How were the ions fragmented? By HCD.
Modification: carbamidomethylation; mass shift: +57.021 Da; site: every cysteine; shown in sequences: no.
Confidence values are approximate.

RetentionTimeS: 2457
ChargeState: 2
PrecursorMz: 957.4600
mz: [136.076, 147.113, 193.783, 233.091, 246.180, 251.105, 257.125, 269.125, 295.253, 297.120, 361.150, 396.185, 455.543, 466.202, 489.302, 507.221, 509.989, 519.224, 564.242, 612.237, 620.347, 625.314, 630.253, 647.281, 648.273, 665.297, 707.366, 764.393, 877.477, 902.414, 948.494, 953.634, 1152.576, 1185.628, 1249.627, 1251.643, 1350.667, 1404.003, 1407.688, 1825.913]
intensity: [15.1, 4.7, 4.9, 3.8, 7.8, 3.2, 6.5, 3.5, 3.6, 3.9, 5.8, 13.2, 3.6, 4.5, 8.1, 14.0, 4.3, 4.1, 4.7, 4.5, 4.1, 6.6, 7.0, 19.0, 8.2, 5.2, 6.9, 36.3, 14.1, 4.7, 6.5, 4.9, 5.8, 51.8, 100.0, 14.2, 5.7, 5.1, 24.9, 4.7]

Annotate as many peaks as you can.
ion	m/z
y1	147.113
y2	246.180
y5	489.302
y6	620.347
y7	707.366
y8	764.393
y9	877.477
y12	1152.576
y13	1249.627
y13++	625.314
y14	1350.667
y15	1407.688
b2	251.105
b4	507.221
b5	564.242
b6	665.297
y13-CH4SO	1185.628
b2-H2O	233.091
b3-H2O	361.150
b6-H2O	647.281
b6-NH3	648.273
int QQ	257.125
imm(Y)	136.076

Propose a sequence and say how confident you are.
YSQQGTPGM[Oxidation]ALGSMGSVVK
Confidence: 0.99

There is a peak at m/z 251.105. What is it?
The peak at m/z 251.105 is assigned to b2, which represents the first 2 residues (YS), charge 1+.

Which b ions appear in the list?
b2, b4, b5 and b6.

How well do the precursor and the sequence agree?
Theoretical m/z = 957.4584, thus error = +1.7 ppm.

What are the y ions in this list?
y1, y2, y5, y6, y7, y8, y9, y12, y13, y14 and y15.